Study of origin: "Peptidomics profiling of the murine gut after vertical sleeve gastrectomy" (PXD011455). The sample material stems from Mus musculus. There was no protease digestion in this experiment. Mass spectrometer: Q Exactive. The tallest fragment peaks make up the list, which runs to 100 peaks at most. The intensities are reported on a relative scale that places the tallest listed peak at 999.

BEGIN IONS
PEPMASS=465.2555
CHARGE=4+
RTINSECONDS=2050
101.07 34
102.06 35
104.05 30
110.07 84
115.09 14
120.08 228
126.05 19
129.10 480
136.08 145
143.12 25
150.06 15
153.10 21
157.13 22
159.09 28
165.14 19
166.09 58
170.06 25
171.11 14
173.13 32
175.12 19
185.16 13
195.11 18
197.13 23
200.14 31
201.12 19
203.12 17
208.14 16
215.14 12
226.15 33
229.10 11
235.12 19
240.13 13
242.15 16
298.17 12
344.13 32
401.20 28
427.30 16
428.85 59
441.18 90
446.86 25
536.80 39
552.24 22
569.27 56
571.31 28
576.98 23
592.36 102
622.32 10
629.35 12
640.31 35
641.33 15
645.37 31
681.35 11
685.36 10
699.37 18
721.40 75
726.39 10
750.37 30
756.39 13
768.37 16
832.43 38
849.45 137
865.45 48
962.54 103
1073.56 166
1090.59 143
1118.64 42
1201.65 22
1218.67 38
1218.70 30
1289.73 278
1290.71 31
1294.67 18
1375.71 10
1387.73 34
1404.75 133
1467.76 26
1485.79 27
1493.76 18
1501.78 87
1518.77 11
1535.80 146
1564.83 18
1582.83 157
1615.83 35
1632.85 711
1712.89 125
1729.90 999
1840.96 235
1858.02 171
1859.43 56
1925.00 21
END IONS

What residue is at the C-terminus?
Phenylalanine (F).

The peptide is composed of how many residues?
It contains 16 residues.

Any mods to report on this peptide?
Modifications to report: none.

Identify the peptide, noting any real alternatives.
KPPMDAKQIQEARKAF
Match confidence: near certain, 99%

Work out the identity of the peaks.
{"102.06": "imm(E)", "104.05": "imm(M)", "120.08": "imm(F)", "153.10": "b3-H2O++", "166.09": "y1", "195.11": "internal PP", "200.14": "internal AK", "208.14": "b2-H2O", "226.15": "b2", "229.10": "internal PM", "242.15": "internal QI", "344.13": "internal PMD", "441.18": "internal PPMD", "536.80": "y9-H2O++", "569.27": "b5", "592.36": "y5", "640.31": "b6", "645.37": "y11++", "721.40": "y6", "832.43": "y7-NH3", "849.45": "y7", "865.45": "y15++", "962.54": "y8", "1073.56": "y9-NH3", "1090.59": "y9", "1218.70": "y10", "1289.73": "y11", "1387.73": "y12-NH3", "1404.75": "y12", "1518.77": "y13-NH3", "1535.80": "y13", "1615.83": "y14-NH3", "1632.85": "y14", "1712.89": "y15-NH3", "1729.90": "y15"}

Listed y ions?
y1, y5, y6, y7, y8, y9, y10, y11, y12, y13, y14 and y15.